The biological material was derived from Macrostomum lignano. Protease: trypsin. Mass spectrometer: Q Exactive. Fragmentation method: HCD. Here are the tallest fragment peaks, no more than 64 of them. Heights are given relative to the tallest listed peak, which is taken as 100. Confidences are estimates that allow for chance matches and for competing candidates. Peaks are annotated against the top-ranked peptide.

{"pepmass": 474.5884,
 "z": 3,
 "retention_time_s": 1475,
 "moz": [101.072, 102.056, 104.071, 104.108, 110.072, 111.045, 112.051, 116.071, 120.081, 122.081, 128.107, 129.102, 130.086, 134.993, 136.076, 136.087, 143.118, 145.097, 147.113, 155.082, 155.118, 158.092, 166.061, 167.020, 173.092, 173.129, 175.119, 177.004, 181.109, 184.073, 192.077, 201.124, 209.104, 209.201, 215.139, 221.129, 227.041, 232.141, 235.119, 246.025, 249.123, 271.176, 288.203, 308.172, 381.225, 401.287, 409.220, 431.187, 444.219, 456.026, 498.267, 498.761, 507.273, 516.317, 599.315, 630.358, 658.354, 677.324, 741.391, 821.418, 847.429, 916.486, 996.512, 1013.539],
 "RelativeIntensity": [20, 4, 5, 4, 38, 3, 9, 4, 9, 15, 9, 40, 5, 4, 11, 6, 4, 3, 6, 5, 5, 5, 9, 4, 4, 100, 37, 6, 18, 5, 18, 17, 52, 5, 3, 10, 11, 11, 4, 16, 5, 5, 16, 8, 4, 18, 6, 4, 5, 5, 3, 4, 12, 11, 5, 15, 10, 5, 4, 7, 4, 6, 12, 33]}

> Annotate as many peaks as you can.
175.119 y1+, 288.203 y2+, 401.287 y3+, 516.317 y4+, 630.358 y5+, 916.486 y8+, 1013.539 y9+, 507.273 y9++, 201.124 b2+, 409.220 b4+, 158.092 y1-NH3+, 271.176 y2-NH3+, 741.391 y6-NH3+, 996.512 y9-NH3+, 498.267 y9-H2O++, 498.761 y9-NH3++, 173.129 a2+, 381.225 a4+, 155.082 internal PG, 181.109 internal AH-CO, 209.104 internal AH, 235.119 internal HP, 308.172 internal VAH, 101.072 Q immonium, 110.072 H immonium

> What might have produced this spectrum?
1. TVAHPGTQNDIIR - 99%

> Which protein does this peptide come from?
Aminopeptidase (A0A1I8GYR6), residues 87 to 99 (other genes whose proteins hold it: 4).

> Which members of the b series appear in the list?
b2 and b4.